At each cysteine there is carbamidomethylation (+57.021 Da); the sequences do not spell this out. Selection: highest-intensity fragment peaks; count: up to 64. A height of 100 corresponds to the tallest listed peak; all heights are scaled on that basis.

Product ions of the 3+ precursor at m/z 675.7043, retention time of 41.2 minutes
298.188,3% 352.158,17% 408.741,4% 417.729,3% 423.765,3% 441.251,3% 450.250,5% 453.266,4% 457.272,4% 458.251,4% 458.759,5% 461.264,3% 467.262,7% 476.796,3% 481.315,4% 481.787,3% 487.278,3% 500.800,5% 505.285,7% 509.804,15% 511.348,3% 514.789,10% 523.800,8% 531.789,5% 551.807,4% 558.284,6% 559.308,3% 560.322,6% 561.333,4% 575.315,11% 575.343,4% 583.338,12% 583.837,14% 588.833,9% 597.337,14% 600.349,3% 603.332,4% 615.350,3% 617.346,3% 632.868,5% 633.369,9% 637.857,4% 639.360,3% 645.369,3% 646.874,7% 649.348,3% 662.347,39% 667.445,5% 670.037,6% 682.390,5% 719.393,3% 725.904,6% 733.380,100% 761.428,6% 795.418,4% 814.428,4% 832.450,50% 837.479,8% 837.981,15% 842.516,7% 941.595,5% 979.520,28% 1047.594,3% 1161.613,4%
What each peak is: 575.315 -> y5, 662.347 -> y6, 733.380 -> y7, 832.450 -> y8, 979.520 -> y9, 837.479 -> y16++, 352.158 -> b3, 761.428 -> b7, 467.262 -> b9++, 523.800 -> b10++, 597.337 -> b11++, 646.874 -> b12++, 682.390 -> b13++, 725.904 -> b14++, 558.284 -> y5-NH3, 458.251 -> b9-H2O++, 514.789 -> b10-H2O++, 637.857 -> b12-H2O++, 670.037 -> precursor-NH3+++, 481.315 -> int(PAKIA), 837.981 -> y16++ isotope
ID: DVHPAKIATIFVASAETVR (fairly high, 90%)
Elemental formula: C91H149N25O27
Mass error: -7.1 ppm
Intensity explained: 63%
Bonds covered: 8 of 18
Source protein: Major capsid protein (14, Q9B0A7)
Residues: 85-103
Organism: Mycobacterium phage

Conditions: Sample: Mycobacterium phage Bxb1. The sample: material: purified phage particles; extract: SDS lysate, S-trap tryptic digest. Proteins were digested with trypsin. Mass spectrometer used: timsTOF Pro 2.